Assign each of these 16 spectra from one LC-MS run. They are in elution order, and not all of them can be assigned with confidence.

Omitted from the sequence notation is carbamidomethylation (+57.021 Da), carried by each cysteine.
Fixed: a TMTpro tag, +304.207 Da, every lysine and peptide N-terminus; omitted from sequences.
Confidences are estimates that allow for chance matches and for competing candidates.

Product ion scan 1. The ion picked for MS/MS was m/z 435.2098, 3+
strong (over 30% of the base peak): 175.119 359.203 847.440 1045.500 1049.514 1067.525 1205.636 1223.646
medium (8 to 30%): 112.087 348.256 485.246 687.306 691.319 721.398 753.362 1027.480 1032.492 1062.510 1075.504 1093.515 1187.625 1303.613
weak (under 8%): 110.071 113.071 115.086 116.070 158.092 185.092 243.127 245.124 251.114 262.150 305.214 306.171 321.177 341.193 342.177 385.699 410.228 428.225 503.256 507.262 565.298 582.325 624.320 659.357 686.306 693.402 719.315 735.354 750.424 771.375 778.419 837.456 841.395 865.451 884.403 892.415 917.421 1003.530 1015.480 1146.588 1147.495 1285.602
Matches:
1. MERGS[+79.9663]PSR - 99%
Mass error: -0.0 ppm
Species: Rattus norvegicus
Matched peaks:
359.203	y3
847.440	b5-H3PO4
175.119	y1
485.246	y5-H3PO4
1303.613	precursor
721.398	b3
112.087	imm(R-NH3)
565.298	b2
158.092	y1-NH3
778.419	b4
750.424	a4
305.214	intact tag
341.193	y3-H2O
428.225	y4-H3PO4
342.177	y3-NH3
321.177	y6-H3PO4(2+)
243.127	y5-H3PO4(2+)
693.402	a3
262.150	y2
245.124	y2-NH3
385.699	y7-H3PO4(2+)

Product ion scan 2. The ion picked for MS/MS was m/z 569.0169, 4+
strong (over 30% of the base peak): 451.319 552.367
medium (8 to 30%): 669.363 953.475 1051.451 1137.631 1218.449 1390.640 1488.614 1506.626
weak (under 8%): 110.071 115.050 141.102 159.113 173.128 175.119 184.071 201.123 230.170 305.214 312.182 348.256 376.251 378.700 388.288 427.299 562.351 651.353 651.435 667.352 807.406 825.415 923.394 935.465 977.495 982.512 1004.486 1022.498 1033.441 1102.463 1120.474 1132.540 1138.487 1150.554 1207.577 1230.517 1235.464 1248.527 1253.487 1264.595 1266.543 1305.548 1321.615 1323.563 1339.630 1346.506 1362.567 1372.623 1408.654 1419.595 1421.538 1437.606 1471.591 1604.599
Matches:
1. ASS[+79.9663]HSS[+79.9663]QSQGGGSVTK - 30%
2. AS[+79.9663]SHSS[+79.9663]QSQGGGSVTK - 30%
3. ASSHS[+79.9663]S[+79.9663]QSQGGGSVTK - 25%
Matched peaks (first sequence):
552.367	y2
451.319	y1
669.363	b4-H3PO4
1051.451	b7-H3PO4
1218.449	b8-H2O
305.214	intact tag
651.435	y3
110.071	imm(H)
1604.599	b13-H2O
1323.563	b10-H3PO4
201.123	int VT
376.251	b1
1346.506	b9-H2O
1421.538	b10
923.394	b6-H3PO4
1266.543	b9-H3PO4
115.050	int GG
1138.487	b8-H3PO4
348.256	a1
1437.606	b12-H3PO4
378.700	b5-H3PO4(2+)
173.128	int VT-CO

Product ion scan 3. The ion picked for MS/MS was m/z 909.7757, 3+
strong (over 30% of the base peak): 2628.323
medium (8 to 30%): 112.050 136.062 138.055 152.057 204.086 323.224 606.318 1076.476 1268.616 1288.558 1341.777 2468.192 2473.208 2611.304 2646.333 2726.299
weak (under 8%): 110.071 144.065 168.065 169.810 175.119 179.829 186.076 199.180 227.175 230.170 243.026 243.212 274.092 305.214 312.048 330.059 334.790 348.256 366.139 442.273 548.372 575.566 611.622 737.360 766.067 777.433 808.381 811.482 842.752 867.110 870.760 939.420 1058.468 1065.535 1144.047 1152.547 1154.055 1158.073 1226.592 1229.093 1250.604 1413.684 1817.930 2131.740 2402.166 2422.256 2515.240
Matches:
1. ILVSSSRPQS[+79.9663]PDHMSDASVSSR - 65%
2. ILVSSS[+79.9663]RPQSPDHMSDASVSSR - 10%
3. ILVS[+79.9663]SSRPQSPDHMSDASVSSR - 5%
4. ILVSS[+79.9663]SRPQSPDHMSDASVSSR - 5%
Species: Rattus norvegicus
Matched peaks (first sequence):
1341.777	b10-H3PO4
1076.476	y10
606.318	y6
1288.558	y12
175.119	y1
777.433	b12-H3PO4(2+)
305.214	intact tag
110.071	imm(H)
939.420	y9
1058.468	y10-H2O
808.381	y8

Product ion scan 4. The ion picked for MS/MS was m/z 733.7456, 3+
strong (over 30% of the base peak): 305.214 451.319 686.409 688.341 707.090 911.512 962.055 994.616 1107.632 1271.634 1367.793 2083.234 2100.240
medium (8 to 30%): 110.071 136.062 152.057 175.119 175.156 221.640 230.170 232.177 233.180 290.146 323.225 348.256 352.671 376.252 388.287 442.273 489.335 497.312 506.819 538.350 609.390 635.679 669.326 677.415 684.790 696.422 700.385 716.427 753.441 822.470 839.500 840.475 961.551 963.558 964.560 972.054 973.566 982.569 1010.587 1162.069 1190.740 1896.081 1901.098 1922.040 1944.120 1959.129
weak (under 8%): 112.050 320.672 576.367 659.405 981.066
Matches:
1. SKTS[+79.9663]PVASGSASK - 75%
2. S[+79.9663]KTSPVASGSASK - 15%
3. SKT[+79.9663]SPVASGSASK - 10%
Species: Rattus norvegicus
Matched peaks (first sequence):
994.616	b4-H3PO4
1107.632	y9
911.512	y7
688.341	y11(2+)
305.214	intact tag
451.319	y1
840.475	y6
538.350	y2
609.390	y3
1190.740	b6-H3PO4
753.441	y5
696.422	y4
1010.587	y8
822.470	y6-H2O

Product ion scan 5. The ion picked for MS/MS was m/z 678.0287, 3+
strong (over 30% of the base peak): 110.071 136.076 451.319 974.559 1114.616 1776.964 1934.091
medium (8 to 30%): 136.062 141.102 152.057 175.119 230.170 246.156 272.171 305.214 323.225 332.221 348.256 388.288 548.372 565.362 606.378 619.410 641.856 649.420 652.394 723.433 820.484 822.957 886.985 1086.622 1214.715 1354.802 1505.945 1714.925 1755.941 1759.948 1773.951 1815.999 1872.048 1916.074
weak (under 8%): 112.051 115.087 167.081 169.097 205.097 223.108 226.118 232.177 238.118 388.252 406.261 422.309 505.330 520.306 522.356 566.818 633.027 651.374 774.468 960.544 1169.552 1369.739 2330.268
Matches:
1. RLPSTDAS[+79.9663]PASGGK - 90%
Mass error: -0.2 ppm
Matched peaks:
1114.616	b8-H3PO4
451.319	y1
974.559	b6
652.394	y4
820.484	y6
305.214	intact tag
565.362	y3
641.856	b10-H3PO4(2+)
723.433	y5
960.544	y8-H3PO4
1369.739	b11-H3PO4

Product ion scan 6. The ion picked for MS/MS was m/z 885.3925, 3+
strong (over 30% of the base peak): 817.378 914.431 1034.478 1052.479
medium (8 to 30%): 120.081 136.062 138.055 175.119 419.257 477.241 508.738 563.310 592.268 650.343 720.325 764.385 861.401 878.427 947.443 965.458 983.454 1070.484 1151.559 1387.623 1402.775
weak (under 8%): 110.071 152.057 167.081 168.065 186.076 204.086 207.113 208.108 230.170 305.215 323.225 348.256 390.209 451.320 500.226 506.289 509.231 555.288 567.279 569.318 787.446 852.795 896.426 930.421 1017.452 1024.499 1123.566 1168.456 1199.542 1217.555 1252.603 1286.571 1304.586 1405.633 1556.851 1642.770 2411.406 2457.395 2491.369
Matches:
1. NSGSNNSSVTSFSS[+79.9663]PPQDSSQR - 98%
Mass error: -0.8 ppm
Species: Rattus norvegicus
Matched peaks:
914.431	y8
1034.478	b8-H2O
817.378	y7
878.427	b6
965.458	b7
764.385	b5
477.241	y4
1070.484	y10-H3PO4
947.443	b7-H2O
120.081	imm(F)
650.343	b4
983.454	y9-H3PO4
1151.559	b9
563.310	b3
592.268	y5
861.401	b6-NH3
175.119	y1
720.325	y6
419.257	b1
1405.633	y13-H3PO4
1304.586	y12-H3PO4
390.209	y3
305.215	intact tag
1123.566	a9
896.426	y8-H2O
506.289	b2
1252.603	b10
1168.456	y10
1642.770	b14-H3PO4
1217.555	y11-H3PO4

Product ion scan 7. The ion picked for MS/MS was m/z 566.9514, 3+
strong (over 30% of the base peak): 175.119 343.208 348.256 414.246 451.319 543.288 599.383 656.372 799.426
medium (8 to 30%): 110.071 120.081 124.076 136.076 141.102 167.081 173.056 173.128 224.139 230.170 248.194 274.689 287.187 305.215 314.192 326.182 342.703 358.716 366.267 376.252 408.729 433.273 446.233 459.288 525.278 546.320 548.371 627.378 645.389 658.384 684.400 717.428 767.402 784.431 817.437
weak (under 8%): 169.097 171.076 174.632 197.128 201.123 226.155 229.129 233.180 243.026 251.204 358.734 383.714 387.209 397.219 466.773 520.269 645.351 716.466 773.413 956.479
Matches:
1. ATS[+79.9663]VGDQLEAPAR - 50%
2. AT[+79.9663]SVGDQLEAPAR - 50%
Matched peaks (first sequence):
348.256	a1
543.288	y5
414.246	y4
656.372	y6
175.119	y1
343.208	y3
376.252	b1
767.402	y7-NH3
326.182	y3-NH3
305.215	intact tag
645.389	b4-H3PO4
525.278	y5-H2O
546.320	b3-H3PO4
784.431	y7
817.437	b6-H3PO4
141.102	int AP-CO
173.056	int GD
459.288	b2-H2O
383.714	y7-H2O(2+)
169.097	int AP
956.479	y9
397.219	y4-NH3
229.129	y2-NH3

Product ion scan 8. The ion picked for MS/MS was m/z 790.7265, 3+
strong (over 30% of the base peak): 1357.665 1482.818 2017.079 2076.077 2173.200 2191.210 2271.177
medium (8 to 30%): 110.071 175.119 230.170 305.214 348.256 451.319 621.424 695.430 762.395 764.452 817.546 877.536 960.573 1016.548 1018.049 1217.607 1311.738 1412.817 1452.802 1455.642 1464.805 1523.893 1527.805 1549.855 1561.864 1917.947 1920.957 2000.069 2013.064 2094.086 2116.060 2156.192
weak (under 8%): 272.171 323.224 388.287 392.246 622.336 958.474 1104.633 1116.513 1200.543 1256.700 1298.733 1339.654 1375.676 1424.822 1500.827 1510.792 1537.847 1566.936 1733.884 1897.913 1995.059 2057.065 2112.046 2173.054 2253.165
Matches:
1. STEAS[+79.9663]PSRDAS[+79.9663]PVGLK - 90%
Mass error: +2.1 ppm
Species: Rattus norvegicus
Matched peaks:
817.546	y5
762.395	b5-H3PO4
1412.817	y11-H3PO4
451.319	y1
621.424	y3
1217.607	b9-H3PO4
1455.642	b11-H3PO4
305.214	intact tag
622.336	b3
392.246	b1
1510.792	y11

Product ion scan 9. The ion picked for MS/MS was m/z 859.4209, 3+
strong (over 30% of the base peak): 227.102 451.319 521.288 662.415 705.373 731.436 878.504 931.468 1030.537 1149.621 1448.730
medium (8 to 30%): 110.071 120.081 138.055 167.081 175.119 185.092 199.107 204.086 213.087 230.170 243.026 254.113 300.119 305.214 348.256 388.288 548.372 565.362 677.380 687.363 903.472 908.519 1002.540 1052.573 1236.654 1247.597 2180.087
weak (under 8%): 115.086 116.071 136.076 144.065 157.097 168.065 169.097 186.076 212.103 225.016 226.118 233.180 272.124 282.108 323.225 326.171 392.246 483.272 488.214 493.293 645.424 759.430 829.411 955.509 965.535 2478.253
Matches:
1. SEPSPEVPDSPSSFS[+79.9663]PNK - 99%
Mass error: +2.7 ppm
Species: Rattus norvegicus
Matched peaks:
931.468	b6
1030.537	b7
705.373	b4
662.415	y3
521.288	b2
731.436	y4-H3PO4
451.319	y1
1149.621	y8-H3PO4
1448.730	y11-H3PO4
878.504	y5-H3PO4
227.102	int EP
1002.540	a7
305.214	intact tag
565.362	y2
687.363	b4-H2O
300.119	int PDS
213.087	int PD
185.092	int PS
167.081	int PS-H2O
1236.654	y9-H3PO4
903.472	a6
1247.597	y8
120.081	imm(F)
677.380	a4
1052.573	y7-H3PO4
254.113	int SPS-H2O
199.107	int EP-CO
965.535	y6-H3PO4
392.246	b1
272.124	int SPS
212.103	int PN
157.097	int PS-CO
282.108	int PDS-H2O
493.293	a2
326.171	int PEV
483.272	y6-H3PO4(2+)
829.411	y4

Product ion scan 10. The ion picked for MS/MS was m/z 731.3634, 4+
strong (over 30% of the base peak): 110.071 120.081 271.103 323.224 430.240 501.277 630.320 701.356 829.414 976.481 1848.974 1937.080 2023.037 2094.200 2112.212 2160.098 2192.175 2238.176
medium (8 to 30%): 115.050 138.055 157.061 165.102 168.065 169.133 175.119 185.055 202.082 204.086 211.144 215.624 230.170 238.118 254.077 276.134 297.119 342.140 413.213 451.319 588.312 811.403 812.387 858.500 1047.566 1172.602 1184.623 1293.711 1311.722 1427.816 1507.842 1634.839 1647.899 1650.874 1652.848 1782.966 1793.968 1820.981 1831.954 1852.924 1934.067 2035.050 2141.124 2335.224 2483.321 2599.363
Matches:
1. SNS[+79.9663]APLIHGLSDSSPVFQAEAPSAR - 65%
2. S[+79.9663]NSAPLIHGLSDSSPVFQAEAPSAR - 25%
Species: Rattus norvegicus
Matched peaks (first sequence):
701.356	y7
120.081	imm(F)
501.277	y5
430.240	y4
630.320	y6
829.414	y8
110.071	imm(H)
1848.974	b16-H3PO4
976.481	y9
175.119	y1
812.387	y8-NH3
811.403	y8-H2O
413.213	y4-NH3
215.624	y4(2+)
1652.848	b14-H3PO4
1172.602	y11

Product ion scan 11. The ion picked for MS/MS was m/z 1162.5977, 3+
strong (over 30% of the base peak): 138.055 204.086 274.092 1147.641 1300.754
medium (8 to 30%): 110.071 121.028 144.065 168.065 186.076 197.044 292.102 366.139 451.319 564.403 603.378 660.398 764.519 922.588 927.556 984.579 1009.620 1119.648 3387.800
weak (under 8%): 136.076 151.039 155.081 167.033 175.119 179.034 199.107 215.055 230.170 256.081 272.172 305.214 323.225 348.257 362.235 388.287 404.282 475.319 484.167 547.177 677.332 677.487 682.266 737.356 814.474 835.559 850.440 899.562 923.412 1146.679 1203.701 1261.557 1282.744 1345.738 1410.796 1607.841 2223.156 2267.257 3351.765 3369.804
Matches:
1. GLQGPGLGYPTS[+79.9663]STEDLQPGHSSASLIK - 40%
2. GLQGPGLGYPTSS[+79.9663]TEDLQPGHSSASLIK - 40%
3. GLQGPGLGYPTSST[+79.9663]EDLQPGHSSASLIK - 15%
Matched peaks (first sequence):
1300.754	y10
1147.641	b9
451.319	y1
1009.620	y7
603.378	b3
927.556	b7
984.579	b8
660.398	b4
110.071	imm(H)
564.403	y2
1119.648	a9
922.588	y6
764.519	y4
1410.796	y11-H2O
1282.744	y10-H2O
305.214	intact tag
1146.679	y8
475.319	b2
677.487	y3
835.559	y5
814.474	b6
136.076	imm(Y)
899.562	a7
362.235	b1
1345.738	b11
1203.701	y9

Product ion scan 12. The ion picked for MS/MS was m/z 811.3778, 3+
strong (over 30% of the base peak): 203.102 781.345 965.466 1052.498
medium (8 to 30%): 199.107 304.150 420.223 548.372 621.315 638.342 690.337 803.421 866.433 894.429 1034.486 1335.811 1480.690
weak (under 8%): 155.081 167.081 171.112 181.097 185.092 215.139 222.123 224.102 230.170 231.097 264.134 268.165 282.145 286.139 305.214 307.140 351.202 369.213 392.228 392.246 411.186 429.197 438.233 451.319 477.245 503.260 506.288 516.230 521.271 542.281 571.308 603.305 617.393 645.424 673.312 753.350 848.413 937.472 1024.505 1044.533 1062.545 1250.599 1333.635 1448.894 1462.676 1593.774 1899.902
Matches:
1. SNDCLASPTTEITS[+79.9663]PGLTPS - 90%
2. SNDCLASPTTEIT[+79.9663]SPGLTPS - 10%
Mass error: -1.4 ppm
Species: Rattus norvegicus
Matched peaks (first sequence):
203.102	y2
1052.498	b7
965.466	b6
781.345	b4
894.429	b5
621.315	b3
304.150	y3
1034.486	b7-H2O
1480.690	b11
199.107	int PT
866.433	a5
429.197	int PTTE
171.112	int GL
1024.505	a7
155.081	int PG
506.288	b2
1462.676	b11-H2O
753.350	a4
1593.774	b12
369.213	int LASP
185.092	y2-H2O
268.165	int PGL
542.281	int PTTEI
1333.635	b10-H2O
392.246	b1
305.214	intact tag
937.472	a6
1250.599	b9
181.097	int PT-H2O
286.139	y3-H2O
571.308	y6
215.139	int IT
231.097	int TE
603.305	b3-H2O

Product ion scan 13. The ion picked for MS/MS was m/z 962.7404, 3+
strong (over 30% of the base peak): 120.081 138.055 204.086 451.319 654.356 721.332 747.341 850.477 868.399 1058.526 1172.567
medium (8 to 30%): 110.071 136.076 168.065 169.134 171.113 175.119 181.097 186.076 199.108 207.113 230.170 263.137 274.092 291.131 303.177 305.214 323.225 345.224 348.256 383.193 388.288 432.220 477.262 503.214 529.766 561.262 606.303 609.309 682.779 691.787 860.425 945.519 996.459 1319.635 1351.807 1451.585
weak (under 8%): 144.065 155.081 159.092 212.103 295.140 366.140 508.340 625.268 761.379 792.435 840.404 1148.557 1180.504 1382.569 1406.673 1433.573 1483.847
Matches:
1. GDEDFQS[+79.9663]DSDSFNPTLWEEQR - 70%
2. GDEDFQSDS[+79.9663]DSFNPTLWEEQR - 30%
Matched peaks (first sequence):
1058.526	y8
721.332	b4
747.341	y5
868.399	b5
120.081	imm(F)
1172.567	y9
175.119	y1
561.262	y4
996.459	b6
860.425	y6
305.214	intact tag
303.177	y2
181.097	int PT-H2O
606.303	b3
199.108	int PT
432.220	y3
171.113	int PT-CO
477.262	b2
1319.635	y10
529.766	y8(2+)
159.092	imm(W)
212.103	int NP
1180.504	b8-H3PO4
840.404	a5
1406.673	y11
1382.569	b10-H3PO4

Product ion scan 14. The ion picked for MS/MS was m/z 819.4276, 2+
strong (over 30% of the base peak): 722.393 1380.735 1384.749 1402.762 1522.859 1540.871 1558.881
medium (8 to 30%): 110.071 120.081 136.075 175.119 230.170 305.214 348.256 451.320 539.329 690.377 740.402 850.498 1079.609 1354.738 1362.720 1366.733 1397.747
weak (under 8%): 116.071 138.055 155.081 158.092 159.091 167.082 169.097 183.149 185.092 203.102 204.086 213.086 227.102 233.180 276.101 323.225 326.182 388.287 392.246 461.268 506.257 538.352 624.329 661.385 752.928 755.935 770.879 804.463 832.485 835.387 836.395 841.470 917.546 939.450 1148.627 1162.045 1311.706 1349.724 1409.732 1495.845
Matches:
1. SS[+79.9663]YLLAITTER - 90%
Mass error: +0.5 ppm
Species: Rattus norvegicus
Matched peaks:
175.119	y1
305.214	intact tag
1079.609	y9
136.075	imm(Y)
690.377	y6
850.498	b5-H3PO4
461.268	b2-H3PO4
392.246	b1
506.257	y4
1148.627	y10-H3PO4
835.387	b4
624.329	b3-H3PO4
158.092	y1-NH3

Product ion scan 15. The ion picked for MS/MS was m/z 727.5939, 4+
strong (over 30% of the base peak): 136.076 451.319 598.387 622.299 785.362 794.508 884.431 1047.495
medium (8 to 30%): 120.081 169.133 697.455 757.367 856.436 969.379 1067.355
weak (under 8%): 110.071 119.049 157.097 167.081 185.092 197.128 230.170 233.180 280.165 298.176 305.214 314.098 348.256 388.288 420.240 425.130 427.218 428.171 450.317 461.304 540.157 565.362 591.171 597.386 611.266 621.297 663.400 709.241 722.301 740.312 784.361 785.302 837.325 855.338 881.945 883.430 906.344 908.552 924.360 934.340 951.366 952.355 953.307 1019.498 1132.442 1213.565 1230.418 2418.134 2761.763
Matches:
1. DSDYVYPS[+79.9663]LESDEDNPVFK - 65%
2. DSDYVYPSLES[+79.9663]DEDNPVFK - 35%
Matched peaks (first sequence):
598.387	y2
136.076	imm(Y)
785.362	b4
884.431	b5
622.299	b3
451.319	y1
794.508	y4
1047.495	b6
169.133	int PV-CO
856.436	a5
697.455	y3
757.367	a4
120.081	imm(F)
1019.498	a6
197.128	int PV
908.552	y5
881.945	y13-H3PO4(2+)
305.214	intact tag
420.240	b1
709.241	int PS[+79.9663]LESD
1213.565	b8-H3PO4

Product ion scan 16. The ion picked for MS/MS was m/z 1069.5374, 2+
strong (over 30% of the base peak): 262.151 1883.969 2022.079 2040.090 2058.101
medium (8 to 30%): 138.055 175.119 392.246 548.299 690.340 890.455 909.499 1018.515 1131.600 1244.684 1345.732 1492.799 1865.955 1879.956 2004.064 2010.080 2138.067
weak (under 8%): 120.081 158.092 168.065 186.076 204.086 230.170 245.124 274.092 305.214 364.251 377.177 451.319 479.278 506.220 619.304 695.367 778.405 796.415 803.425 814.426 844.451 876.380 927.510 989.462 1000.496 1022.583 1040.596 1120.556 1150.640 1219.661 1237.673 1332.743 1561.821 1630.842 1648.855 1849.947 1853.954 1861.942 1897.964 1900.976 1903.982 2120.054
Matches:
1. SSS[+79.9663]FTLLQSLAIEDSR - 99%
Mass error: -1.2 ppm
Species: Rattus norvegicus
Matched peaks:
262.151	y2
2138.067	precursor
1131.600	y10
392.246	b1
1492.799	y13
890.455	y8
548.299	b3-H3PO4
1018.515	y9
1244.684	y11
1345.732	y12
175.119	y1
909.499	b6-H3PO4
690.340	y6
377.177	y3
305.214	intact tag
1022.583	b7-H3PO4
1648.855	y15-H3PO4
695.367	b4-H3PO4
1561.821	y14-H3PO4
803.425	y7
796.415	b5-H3PO4
506.220	y4
479.278	b2
876.380	b5-H2O
1237.673	b9-H3PO4
619.304	y5
1150.640	b8-H3PO4
364.251	a1
120.081	imm(F)
245.124	y2-NH3
1120.556	b7
158.092	y1-NH3
1000.496	y9-H2O
989.462	b6-H2O

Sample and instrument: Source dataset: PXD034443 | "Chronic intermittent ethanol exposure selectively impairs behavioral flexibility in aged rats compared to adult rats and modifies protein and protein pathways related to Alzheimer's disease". Organism of origin: Rattus norvegicus. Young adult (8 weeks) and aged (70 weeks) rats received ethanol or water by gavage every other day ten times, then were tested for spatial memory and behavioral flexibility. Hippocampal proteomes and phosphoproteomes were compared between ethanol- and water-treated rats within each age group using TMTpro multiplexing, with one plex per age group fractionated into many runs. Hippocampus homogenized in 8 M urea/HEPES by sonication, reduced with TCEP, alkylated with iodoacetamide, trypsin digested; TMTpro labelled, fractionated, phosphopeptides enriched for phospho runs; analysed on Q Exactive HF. Conditions of this sample: material: hippocampus; time: aged (70 weeks old at start); extract: phosphopeptide enrichment; tmt mix: ethanol gavage and water gavage rats; fraction: 4. Protein digestion was performed with trypsin. Run on Q Exactive HF.